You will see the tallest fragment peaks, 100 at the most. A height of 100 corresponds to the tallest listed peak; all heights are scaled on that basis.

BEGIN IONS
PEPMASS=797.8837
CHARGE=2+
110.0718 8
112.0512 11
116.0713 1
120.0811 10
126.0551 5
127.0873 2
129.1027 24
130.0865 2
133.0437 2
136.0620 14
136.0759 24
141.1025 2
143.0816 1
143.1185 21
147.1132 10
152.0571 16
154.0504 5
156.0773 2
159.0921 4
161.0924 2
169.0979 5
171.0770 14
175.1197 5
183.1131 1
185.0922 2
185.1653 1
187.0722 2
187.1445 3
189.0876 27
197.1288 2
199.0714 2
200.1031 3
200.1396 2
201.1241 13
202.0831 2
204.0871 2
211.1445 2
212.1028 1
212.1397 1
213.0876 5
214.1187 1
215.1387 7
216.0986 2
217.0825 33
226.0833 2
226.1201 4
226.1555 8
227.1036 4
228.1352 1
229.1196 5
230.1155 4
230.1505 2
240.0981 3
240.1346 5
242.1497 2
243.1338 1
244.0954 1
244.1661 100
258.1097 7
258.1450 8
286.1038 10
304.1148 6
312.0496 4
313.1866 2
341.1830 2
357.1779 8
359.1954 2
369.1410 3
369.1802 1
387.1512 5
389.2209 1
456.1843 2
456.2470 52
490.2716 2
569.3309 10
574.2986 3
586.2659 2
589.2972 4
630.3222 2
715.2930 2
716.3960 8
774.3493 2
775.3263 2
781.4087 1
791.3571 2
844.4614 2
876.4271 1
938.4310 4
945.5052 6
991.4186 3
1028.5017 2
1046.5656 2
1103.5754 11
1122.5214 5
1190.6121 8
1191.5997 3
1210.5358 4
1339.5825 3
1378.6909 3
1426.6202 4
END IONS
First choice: SESTSGTTQFIPDPK
Estimated confidence: near certain, 99%
Precursor mass error: +0.4 ppm | Source protein: MICOS complex subunit Mic27 (Apool, Q78IK4) | Residues: 232-246 | Taxon: Mus musculus | Measured neutral mass: 1593.753 Da | Order taken from the database: S1-E2, G6-T7
Marked peaks: {"imm F": 120.0811, "y1-H2O": 129.1027, "y1-NH3": 130.0865, "y1": 147.1132, "internal-PD-CO": 185.0922, "a2": 189.0876, "b2-H2O": 199.0714, "internal-IP": 211.1445, "internal-TQ-H2O": 212.1028, "internal-PD": 213.0876, "b2": 217.0825, "y2-H2O": 226.1555, "internal-TQ": 230.1155, "y2": 244.1661, "b3-H2O": 286.1038, "b3": 304.1148, "y3-H2O": 341.1830, "y3": 359.1954, "b4-H2O": 387.1512, "internal-QFI": 389.2209, "y4": 456.2470, "y5": 569.3309, "y6": 716.3960, "y7": 844.4614, "y8": 945.5052, "y10": 1103.5754, "y11": 1190.6121, "y13": 1378.6909}

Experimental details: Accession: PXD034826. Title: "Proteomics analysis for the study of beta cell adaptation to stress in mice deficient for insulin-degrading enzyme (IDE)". Sample source (organism): Mus musculus. Sample conditions: strain: NOD; material: pancreatic islets. The proteins underwent trypsin digestion. Acquisition instrument: timsTOF. The peak lists were processed by MaxQuant, which moves fragments of known charge to their 1+ m/z.